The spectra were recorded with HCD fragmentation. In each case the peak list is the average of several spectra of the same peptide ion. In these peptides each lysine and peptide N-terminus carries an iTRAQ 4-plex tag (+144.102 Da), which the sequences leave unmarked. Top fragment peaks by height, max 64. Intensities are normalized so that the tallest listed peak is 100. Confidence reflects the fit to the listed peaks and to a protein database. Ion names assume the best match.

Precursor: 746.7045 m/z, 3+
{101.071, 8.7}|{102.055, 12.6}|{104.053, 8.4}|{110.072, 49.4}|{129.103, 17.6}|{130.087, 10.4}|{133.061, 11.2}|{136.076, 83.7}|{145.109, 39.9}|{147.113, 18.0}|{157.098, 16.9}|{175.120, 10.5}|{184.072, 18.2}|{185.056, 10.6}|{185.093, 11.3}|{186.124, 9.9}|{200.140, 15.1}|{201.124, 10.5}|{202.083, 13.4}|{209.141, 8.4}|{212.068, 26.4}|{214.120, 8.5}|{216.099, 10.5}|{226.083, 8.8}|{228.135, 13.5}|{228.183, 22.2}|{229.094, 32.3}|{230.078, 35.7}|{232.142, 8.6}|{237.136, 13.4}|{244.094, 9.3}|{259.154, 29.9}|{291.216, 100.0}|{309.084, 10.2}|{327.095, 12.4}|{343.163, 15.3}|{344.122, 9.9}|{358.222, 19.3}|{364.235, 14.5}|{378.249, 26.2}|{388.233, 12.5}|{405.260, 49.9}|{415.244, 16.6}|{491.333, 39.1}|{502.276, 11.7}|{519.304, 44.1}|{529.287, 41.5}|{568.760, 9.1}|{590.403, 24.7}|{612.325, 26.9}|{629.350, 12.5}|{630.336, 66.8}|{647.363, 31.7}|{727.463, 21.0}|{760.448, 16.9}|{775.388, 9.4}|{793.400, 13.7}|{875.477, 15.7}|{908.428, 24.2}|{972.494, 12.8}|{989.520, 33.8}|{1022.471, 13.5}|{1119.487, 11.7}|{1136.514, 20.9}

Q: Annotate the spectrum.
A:
Q immonium: 101.071
internal VG-CO: 129.103
Y immonium: 136.076
cleaved tag: 145.109
internal VG: 157.098
internal NI-CO: 200.140
internal DN-CO: 202.083
internal NT: 216.099
internal NI: 228.135
internal NN: 229.094
internal DN: 230.078
b1+: 259.154
y1+: 291.216
internal IND: 343.163
internal DNN: 344.122
b2+: 358.222
y2-NH3+: 388.233
y2+: 405.260
b3+: 415.244
y3-NH3+: 502.276
y3+: 519.304
b4+: 529.287
b5-H2O+: 612.325
y4-H2O+: 629.350
b5+: 630.336
y4+: 647.363
y5+: 760.448
b6-H2O+: 775.388
b6+: 793.400
y6+: 875.477
b7+: 908.428
y7-NH3+: 972.494
y7+: 989.520
b8+: 1022.471
b9-NH3+: 1119.487
b9+: 1136.514

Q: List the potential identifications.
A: NVGNTYDNNINDIQNNK 0.99